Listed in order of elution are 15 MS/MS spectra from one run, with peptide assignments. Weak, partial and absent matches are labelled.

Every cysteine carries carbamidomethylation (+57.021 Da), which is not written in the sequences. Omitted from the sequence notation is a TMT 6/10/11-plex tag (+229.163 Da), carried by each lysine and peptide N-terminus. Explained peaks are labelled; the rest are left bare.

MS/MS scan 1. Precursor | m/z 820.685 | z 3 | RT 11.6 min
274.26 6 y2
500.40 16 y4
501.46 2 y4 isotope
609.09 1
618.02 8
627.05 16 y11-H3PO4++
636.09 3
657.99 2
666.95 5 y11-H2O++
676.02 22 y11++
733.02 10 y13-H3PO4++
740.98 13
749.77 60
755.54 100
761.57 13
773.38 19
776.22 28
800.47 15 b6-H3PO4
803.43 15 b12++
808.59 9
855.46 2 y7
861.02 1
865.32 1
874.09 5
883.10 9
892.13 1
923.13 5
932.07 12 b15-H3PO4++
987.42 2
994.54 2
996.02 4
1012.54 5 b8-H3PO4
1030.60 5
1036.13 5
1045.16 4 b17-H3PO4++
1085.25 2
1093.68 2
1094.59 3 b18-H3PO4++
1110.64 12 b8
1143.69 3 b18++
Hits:
  GQSQTS[+79.9663]PDHRSDTSS[+79.9663]PEVR (more likely than not, 65%)
  GQS[+79.9663]QTSPDHRSDTSS[+79.9663]PEVR (less likely, 15%)
  GQSQTSPDHRS[+79.9663]DTSS[+79.9663]PEVR (less likely, 5%)

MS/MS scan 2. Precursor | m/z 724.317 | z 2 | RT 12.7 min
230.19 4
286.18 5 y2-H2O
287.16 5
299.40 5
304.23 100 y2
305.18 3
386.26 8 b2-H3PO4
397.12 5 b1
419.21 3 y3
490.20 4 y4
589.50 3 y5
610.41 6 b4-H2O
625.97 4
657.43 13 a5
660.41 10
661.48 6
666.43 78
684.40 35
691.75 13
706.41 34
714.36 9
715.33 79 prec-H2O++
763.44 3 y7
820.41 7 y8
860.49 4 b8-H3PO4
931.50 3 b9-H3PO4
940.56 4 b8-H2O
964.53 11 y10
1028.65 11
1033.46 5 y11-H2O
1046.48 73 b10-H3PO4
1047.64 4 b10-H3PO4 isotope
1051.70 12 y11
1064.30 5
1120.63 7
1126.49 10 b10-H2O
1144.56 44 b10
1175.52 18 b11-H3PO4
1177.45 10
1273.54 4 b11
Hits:
  S[+79.9663]SGSGSSVADER (highly likely, 90%)
  SS[+79.9663]GSGSSVADER (less likely, 5%)
Mods: phosphorylation on S1
Molecular formula: C50[13C]4H92N16[15N]O27P
Bonds covered: 9 of 11
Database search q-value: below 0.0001
Order not shown by the fragments: G3-S4

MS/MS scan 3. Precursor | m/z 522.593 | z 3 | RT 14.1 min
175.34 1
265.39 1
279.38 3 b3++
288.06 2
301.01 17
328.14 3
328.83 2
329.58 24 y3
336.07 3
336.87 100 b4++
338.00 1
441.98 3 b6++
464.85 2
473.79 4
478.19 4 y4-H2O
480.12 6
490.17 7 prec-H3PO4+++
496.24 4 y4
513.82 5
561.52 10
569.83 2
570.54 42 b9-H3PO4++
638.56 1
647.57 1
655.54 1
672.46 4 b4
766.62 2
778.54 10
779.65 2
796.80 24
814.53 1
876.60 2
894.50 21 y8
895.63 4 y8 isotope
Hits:
  RGNDPLTSS[+79.9663]PGR (almost certain, 98%)
Mods: phosphorylation on S9
Molecular formula: C58[13C]4H106N20[15N]O24P
Bonds covered: 5 of 11
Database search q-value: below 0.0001
Order not shown by the fragments: R1-N3, P5-L6, T7-S8, P10-R12

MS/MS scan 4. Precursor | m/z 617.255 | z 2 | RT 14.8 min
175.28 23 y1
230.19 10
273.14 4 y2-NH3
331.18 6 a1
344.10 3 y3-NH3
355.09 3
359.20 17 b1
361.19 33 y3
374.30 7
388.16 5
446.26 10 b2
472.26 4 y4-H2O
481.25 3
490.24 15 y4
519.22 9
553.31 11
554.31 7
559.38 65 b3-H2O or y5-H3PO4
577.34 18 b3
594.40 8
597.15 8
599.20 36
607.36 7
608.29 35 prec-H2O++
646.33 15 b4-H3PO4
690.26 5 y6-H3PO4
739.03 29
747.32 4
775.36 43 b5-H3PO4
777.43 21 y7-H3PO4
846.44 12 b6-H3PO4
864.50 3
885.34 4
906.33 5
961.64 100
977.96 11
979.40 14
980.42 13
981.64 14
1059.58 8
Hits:
  ESMS[+79.9663]EADR (highly likely, 95%)
Mods: phosphorylation on S4
Molecular formula: C42[13C]4H78N12[15N]O22PS
Bonds covered: 6 of 7
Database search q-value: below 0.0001
Order not shown by the fragments: A6-D7

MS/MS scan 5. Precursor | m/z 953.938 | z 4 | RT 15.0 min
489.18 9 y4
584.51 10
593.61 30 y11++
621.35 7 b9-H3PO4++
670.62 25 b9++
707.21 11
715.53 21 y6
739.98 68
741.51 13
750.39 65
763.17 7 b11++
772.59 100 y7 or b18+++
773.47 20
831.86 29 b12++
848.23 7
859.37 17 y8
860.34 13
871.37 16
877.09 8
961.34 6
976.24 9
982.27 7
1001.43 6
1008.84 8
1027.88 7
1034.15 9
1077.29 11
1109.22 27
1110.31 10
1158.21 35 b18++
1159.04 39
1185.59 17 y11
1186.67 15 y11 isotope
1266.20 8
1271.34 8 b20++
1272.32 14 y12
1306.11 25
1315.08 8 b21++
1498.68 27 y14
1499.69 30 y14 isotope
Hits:
  ARRSS[+79.9663]EEVDGQHPAQEEVPESPQTSGPEAENR (about even, 45%)
  ARRS[+79.9663]SEEVDGQHPAQEEVPESPQTSGPEAENR (about even, 40%)

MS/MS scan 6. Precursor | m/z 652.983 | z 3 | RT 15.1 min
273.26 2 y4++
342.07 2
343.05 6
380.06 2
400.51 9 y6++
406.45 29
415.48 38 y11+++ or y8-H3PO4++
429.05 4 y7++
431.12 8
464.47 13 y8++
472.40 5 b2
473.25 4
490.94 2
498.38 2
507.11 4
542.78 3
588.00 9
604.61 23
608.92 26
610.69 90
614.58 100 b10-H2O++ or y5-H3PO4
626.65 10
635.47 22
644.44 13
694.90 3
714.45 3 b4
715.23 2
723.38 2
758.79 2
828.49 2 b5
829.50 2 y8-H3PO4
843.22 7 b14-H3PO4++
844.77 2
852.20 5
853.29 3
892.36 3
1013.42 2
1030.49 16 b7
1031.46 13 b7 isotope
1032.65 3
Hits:
  IENQNSDAGSS[+79.9663]TIRR (about even, 50%)
  IENQNSDAGS[+79.9663]STIRR (about even, 40%)
  IENQNSDAGSST[+79.9663]IRR (less likely, 5%)

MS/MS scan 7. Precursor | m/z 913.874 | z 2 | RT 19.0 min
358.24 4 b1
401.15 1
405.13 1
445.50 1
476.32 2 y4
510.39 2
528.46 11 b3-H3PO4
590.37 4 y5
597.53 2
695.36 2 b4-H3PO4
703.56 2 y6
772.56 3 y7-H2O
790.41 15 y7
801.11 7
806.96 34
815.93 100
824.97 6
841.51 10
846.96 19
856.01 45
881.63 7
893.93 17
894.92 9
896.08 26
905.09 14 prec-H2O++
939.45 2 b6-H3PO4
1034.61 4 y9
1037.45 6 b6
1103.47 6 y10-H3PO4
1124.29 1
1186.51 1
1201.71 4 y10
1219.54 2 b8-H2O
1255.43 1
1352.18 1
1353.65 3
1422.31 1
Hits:
  QST[+79.9663]S[+79.9663]EDSLNATER (more likely than not, 65%)
  QS[+79.9663]TS[+79.9663]EDSLNATER (less likely, 30%)

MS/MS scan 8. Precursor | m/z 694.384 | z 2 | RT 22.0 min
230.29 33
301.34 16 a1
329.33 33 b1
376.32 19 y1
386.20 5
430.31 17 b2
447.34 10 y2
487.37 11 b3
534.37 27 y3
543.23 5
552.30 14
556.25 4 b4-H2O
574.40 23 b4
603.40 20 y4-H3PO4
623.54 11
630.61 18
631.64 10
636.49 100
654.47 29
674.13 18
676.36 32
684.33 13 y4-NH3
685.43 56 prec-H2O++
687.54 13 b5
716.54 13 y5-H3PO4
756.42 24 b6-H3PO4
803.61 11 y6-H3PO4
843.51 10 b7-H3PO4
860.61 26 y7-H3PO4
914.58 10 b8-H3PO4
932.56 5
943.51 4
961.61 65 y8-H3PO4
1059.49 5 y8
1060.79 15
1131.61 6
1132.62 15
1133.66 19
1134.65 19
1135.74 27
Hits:
  VTGSLS[+79.9663]SAK (highly likely, 90%)
  VTGSLSS[+79.9663]AK (less likely, 10%)
Mods: phosphorylation on S6
Molecular formula: C51[13C]8H105N12[15N]2O21P
Bonds covered: 8 of 8
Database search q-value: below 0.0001
Order not shown by the fragments: none

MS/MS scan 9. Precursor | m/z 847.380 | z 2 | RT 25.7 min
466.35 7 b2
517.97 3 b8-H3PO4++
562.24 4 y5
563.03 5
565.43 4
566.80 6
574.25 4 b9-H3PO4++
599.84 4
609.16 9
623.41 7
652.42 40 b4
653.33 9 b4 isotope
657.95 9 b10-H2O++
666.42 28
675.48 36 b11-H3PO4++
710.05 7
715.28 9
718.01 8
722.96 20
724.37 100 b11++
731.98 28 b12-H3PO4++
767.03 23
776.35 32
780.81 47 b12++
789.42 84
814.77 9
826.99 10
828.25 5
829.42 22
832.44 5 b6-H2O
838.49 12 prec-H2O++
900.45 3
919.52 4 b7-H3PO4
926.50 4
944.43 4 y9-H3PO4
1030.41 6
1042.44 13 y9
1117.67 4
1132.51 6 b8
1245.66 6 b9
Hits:
  VHGEPTS[+79.9663]DLSDID (about even, 60%)
  VHGEPT[+79.9663]SDLSDID (about even, 40%)

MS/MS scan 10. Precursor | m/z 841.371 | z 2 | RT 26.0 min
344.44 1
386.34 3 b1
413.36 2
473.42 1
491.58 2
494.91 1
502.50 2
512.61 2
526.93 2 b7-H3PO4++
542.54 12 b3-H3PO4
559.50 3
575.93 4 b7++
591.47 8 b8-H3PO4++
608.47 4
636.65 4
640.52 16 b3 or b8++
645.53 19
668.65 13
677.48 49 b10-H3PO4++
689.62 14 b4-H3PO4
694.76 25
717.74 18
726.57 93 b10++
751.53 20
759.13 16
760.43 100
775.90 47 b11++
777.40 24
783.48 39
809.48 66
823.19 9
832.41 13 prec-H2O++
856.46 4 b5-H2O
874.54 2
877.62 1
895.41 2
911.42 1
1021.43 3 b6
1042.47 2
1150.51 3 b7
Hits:
  RSS[+79.9663]FSM[+15.9949]EEGDVL (more likely than not, 70%)
  RS[+79.9663]SFSM[+15.9949]EEGDVL (less likely, 25%)

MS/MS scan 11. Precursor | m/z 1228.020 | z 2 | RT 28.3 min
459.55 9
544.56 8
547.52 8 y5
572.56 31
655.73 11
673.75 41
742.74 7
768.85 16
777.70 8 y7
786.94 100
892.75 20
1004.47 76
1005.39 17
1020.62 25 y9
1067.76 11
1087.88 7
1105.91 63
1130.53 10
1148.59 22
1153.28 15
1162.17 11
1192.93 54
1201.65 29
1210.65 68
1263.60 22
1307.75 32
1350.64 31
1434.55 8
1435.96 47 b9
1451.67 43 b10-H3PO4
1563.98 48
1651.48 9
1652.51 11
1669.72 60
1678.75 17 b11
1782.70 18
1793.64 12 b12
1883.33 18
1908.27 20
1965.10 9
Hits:
  LVFDNCET[+79.9663]FNEDDSDIGR (highly likely, 90%)
Mods: phosphorylation on T8
Molecular formula: C97[13C]4H153N25[15N]O41PS
Bonds covered: 4 of 17
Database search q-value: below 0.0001
Order not shown by the fragments: L1-F9, N10-E11, S14-R18

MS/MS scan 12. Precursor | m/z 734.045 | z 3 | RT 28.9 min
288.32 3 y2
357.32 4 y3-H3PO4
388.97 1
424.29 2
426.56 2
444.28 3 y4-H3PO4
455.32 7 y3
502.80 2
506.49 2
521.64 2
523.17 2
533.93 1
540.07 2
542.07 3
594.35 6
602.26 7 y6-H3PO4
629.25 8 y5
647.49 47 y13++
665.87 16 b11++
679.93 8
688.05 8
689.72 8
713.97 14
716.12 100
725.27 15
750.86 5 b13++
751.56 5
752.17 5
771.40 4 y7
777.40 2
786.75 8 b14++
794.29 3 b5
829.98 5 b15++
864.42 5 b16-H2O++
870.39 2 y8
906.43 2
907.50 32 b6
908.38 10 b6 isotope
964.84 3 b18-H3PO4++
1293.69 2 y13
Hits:
  IYSNSLPPSAAVAASSS[+79.9663]LR (more likely than not, 65%)
  IYSNSLPPSAAVAASS[+79.9663]SLR (less likely, 35%)

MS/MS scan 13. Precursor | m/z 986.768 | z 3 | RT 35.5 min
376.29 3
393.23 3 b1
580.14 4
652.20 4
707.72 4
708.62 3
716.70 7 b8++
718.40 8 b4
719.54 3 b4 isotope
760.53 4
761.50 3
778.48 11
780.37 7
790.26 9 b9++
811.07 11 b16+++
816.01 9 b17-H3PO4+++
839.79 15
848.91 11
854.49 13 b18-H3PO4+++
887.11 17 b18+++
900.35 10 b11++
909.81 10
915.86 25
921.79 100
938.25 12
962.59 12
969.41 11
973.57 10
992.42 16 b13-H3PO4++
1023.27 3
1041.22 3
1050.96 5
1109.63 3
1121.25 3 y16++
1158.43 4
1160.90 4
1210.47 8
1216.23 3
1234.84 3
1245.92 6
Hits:
  YPLDVQKEFGYDS[+79.9663]PHDLDS[+79.9663]D (more likely than not, 80%)
  YPLDVQKEFGY[+79.9663]DSPHDLDS[+79.9663]D (less likely, 5%)

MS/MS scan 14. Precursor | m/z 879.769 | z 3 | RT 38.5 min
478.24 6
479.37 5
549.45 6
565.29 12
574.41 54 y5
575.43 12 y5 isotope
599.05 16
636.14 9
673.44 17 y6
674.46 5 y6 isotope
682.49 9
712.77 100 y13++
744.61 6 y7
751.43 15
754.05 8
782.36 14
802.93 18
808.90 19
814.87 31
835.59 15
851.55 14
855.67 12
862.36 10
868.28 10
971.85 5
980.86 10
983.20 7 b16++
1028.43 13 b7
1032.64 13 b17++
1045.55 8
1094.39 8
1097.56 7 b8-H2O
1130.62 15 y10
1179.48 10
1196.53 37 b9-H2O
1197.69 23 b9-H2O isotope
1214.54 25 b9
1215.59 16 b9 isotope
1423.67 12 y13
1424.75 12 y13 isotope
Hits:
  AQS[+79.9663]FDVASVPPVAEWAVPQSSR (highly likely, 90%)
Mods: phosphorylation on S3
Molecular formula: C112[13C]4H179N29[15N]O38P
Bonds covered: 6 of 21
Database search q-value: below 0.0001
Order not shown by the fragments: A1-A7, S8-V9, P10-V12, A13-W15, P18-R22

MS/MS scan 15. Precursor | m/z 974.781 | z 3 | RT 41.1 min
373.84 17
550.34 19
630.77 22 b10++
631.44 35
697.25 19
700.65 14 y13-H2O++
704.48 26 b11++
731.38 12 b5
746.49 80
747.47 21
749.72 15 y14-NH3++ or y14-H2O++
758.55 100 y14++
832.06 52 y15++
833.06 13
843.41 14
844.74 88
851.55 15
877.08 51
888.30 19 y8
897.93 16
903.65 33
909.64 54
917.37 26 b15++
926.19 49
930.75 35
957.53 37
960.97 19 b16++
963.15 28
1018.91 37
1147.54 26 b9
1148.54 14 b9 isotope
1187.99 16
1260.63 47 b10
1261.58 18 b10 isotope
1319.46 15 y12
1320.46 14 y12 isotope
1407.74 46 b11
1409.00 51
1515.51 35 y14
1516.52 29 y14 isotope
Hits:
  AELMGISTDIFPVDNSDTSSS[+79.9663]VDGR (less likely, 30%)
  AELMGISTDIFPVDNSDTSS[+79.9663]SVDGR (less likely, 30%)
  AELMGISTDIFPVDNSDTS[+79.9663]SSVDGR (less likely, 20%)
  AELMGISTDIFPVDNSDT[+79.9663]SSSVDGR (less likely, 5%)

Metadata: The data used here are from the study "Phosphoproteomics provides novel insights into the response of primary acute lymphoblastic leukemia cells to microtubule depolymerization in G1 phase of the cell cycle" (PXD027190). Source species: Homo sapiens. The sample: strain: ALL-5 primary acute lymphoblastic leukemia cells; material: cells (G1 phase, elutriated); health: acute lymphoblastic leukemia; medium: Iscove's Modified Dulbecco's Medium with supplements; extract: phosphopeptide enriched (TiO2 and Fe-NTA). The proteins had been digested by trypsin. Instrument of acquisition: Orbitrap Fusion Lumos. Low-resolution MS/MS; allow 0.5 m/z on fragment masses.